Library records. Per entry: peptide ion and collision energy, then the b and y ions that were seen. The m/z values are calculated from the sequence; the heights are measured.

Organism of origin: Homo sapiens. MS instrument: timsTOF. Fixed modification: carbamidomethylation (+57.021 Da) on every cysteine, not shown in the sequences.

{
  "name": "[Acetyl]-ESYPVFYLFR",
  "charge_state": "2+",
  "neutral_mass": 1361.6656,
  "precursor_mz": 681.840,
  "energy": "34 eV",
  "peaks": [[259.092, 36, "b(2)"], [322.187, 68, "y(2)"], [422.156, 62, "b(3)"], [435.271, 65, "y(3)"], [598.335, 62, "y(4)"], [745.403, 100, "y(5)"], [844.472, 83, "y(6)"], [941.524, 64, "y(7)"], [1104.588, 41, "y(8)"]]
}

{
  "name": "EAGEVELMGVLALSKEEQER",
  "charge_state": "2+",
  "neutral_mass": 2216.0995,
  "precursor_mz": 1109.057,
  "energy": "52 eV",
  "peaks": [[728.346, 70, "b(7)"], [859.387, 53, "b(8)"], [905.432, 100, "y(7)"], [1015.477, 57, "b(10)"], [1018.516, 83, "y(8)"], [1089.553, 70, "y(9)"], [1358.727, 87, "y(12)"]]
}

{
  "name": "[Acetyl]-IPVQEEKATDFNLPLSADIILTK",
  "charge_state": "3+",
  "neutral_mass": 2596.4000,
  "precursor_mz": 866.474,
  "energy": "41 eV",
  "peaks": [[361.245, 22, "y(3)"], [474.329, 21, "y(4)"], [535.826, 13, "y(10)^2"], [587.413, 26, "y(5)"], [702.440, 41, "y(6)"], [773.477, 20, "y(7)"], [830.961, 21, "y(15)^2"], [860.509, 17, "y(8)"], [866.462, 18, "b(7)"], [866.480, 25, "y(16)^2"], [973.593, 17, "y(9)"], [1070.646, 100, "y(10)"], [1183.730, 10, "y(11)"], [1297.773, 12, "y(12)"]]
}

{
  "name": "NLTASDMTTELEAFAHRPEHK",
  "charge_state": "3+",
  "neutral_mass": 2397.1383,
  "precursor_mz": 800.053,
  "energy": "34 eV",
  "peaks": [[329.182, 35, "b(3)"], [487.251, 11, "b(5)"], [510.267, 18, "y(4)"], [511.270, 15, "y(8)^2"], [803.427, 13, "y(6)"], [833.421, 19, "y(14)^2"], [874.464, 13, "y(7)"], [898.941, 14, "y(15)^2"], [956.455, 15, "y(16)^2"], [999.971, 31, "y(17)^2"], [1021.533, 14, "y(8)"], [1035.489, 41, "y(18)^2"], [1086.013, 100, "y(19)^2"], [1092.570, 12, "y(9)"], [1126.524, 11, "b(20)^2"]]
}